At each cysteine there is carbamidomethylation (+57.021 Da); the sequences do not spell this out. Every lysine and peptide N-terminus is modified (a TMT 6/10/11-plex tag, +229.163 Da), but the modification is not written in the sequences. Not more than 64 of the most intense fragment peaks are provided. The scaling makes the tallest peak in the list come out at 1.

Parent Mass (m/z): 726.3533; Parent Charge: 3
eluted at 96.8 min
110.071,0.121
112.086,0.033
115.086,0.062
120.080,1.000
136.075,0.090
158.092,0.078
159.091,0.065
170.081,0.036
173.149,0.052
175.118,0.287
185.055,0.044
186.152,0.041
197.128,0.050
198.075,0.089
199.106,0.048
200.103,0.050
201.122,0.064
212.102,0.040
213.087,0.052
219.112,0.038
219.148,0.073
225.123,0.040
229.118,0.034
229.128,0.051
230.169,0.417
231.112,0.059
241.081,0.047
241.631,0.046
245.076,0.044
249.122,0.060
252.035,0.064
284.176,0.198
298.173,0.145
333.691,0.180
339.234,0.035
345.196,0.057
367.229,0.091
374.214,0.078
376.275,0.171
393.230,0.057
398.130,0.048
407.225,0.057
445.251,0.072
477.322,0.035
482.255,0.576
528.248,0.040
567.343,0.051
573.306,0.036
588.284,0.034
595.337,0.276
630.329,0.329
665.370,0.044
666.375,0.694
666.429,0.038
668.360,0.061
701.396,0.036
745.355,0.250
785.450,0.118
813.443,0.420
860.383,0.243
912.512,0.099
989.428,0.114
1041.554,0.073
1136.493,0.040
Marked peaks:
* 175.12 = y1 +R
* 374.21 = y4 +GAA
* 445.25 = y5 +A
* 573.31 = y6 +Q
* 630.33 = y7 +G
* 745.36 = y8 +D
* 860.38 = y9 +N[Deamidated]
* 989.43 = y10 +E
* 1136.49 = y11 +F
* 367.23 = b1 +H
* 482.26 = b2 +D
* 241.63 = b2++
* 595.34 = b3 +I
* 298.17 = b3++
* 666.38 = b4 +A
* 333.69 = b4++
* 813.44 = b5 +F
* 407.23 = b5++
* 912.51 = b6 +V
* 1041.55 = b7 +E
* 158.09 = y1-NH3
* 229.13 = y2-NH3
* 339.23 = a1
* 567.34 = a3
* 785.45 = a5
* 200.10 = QA internal
* 201.12 = DI-CO internal
* 219.11 = AF internal
* 229.12 = DI internal
* 245.08 = EN[Deamidated] internal
* 110.07 = immonium H
* 112.09 = immonium R-NH3
* 120.08 = immonium F
* 230.17 = intact tag
Possible peptides:
- HDIAFVEFEN[Deamidated]DGQAGAAR (prob. 0.99)
Elemental formula: C92[13C]4H142N25[15N]O32 | Share of listed intensity explained: 77% | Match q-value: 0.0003 | Species: Homo sapiens | Residues the ladder does not order: G15-A17

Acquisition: The sample was taken from Homo sapiens. Sample conditions: strain: HuCCT1; material: biliary tract cancer cells; extract: whole proteome. Protease used: trypsin. Measurements were performed with Q Exactive as the instrument.